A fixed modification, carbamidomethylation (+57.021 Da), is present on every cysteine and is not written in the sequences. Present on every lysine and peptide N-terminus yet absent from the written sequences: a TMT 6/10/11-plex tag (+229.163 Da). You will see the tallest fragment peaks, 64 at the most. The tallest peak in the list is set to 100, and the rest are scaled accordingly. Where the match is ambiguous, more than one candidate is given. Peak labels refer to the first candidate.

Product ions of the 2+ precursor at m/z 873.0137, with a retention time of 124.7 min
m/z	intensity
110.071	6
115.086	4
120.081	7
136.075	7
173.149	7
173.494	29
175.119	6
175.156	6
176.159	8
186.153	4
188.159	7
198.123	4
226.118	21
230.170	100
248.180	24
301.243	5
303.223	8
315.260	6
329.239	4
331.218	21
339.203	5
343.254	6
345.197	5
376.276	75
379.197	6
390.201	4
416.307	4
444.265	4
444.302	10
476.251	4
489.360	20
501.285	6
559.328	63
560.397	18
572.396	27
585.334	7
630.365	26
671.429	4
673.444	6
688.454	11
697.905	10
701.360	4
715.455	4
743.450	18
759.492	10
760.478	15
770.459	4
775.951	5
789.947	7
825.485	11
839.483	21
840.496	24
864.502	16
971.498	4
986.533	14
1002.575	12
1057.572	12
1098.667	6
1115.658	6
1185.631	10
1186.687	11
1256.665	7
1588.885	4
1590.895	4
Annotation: cleaved tag 230.170; a1 303.223; b1 331.218; y1 376.276; a2 416.307; b2 444.302; y2 489.360; b3 559.328; y3 560.397; y9-NH3^2 585.334; b4 630.365; y4-NH3 671.429; y4 688.454; a5 715.455; b5 743.450; y5 759.492; p-NH3^2 864.502; b7 986.533; y7 1002.575; b8 1057.572; y8 1115.658; b9 1185.631; b10 1256.665
Interpretation: TLDALENAQAIK
Probability correct: 99%
Modifications: only the fixed ones
Calculated monoisotopic mass: 1744.0136 Da
Precursor error: -0.5 ppm
Backbone bonds with an ion: 10 of 11
Order not shown by the fragments: E6-N7

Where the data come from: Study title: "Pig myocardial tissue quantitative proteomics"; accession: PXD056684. Sample origin: Sus scrofa domesticus. The study asks how low cumulative doses of doxorubicin affect the myocardium of pigs with pre-existing left ventricular pressure overload from aortic banding. Sixteen pigs were split into control, doxorubicin, banding and banding plus doxorubicin groups, and the heart tissue was analysed by TMT10plex quantitative proteomics, with groups mixed within each multiplex run. Myocardial proteins were digested with trypsin on 30K filters and labelled with TMT10plex. Peptides were separated on a 50 cm C18 nano-column with a 300 min gradient and analysed on an Orbitrap Fusion by DDA with HCD fragmentation. Sample details: strain: Large White; material: myocardial tissue. Digested with trypsin. Acquisition: HCD on Orbitrap Fusion.